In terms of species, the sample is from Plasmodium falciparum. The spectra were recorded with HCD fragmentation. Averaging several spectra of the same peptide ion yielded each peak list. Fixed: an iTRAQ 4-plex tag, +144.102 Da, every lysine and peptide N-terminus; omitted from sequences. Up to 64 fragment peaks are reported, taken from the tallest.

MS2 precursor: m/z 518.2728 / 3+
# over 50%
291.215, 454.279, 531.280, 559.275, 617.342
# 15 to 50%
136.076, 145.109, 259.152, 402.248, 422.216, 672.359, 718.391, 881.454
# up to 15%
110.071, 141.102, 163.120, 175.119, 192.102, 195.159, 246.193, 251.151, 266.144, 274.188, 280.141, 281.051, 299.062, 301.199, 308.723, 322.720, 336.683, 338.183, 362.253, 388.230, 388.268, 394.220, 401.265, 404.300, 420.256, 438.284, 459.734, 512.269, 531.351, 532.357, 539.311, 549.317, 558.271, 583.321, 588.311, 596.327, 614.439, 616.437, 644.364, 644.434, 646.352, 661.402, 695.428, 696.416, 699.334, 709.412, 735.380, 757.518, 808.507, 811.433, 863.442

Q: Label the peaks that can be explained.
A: 559.275 b3, 454.279 y2, 291.215 y1, 531.280 a3, 617.342 y3, 718.391 y4, 136.076 immonium Y, 145.109 tag ion, 259.152 b1, 881.454 y5, 422.216 b2, 672.359 b4, 459.734 b6-H2O 2+, 644.364 a4, 110.071 immonium H, 394.220 a2, 280.141 b3 2+, 274.188 y1-NH3, 336.683 b4 2+, 512.269 parent-H2O 3+, 863.442 y5-H2O, 251.151 int(HL)

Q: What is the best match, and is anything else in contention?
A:
- NYHLYTYYK, probability 99%

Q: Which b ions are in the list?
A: b1, b2, b3 and b4.

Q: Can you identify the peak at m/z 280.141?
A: The ion observed at m/z 280.141 is b3 2+. It represents the first 3 residues (NYH), charge 2+.

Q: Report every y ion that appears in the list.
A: y1, y2, y3, y4 and y5.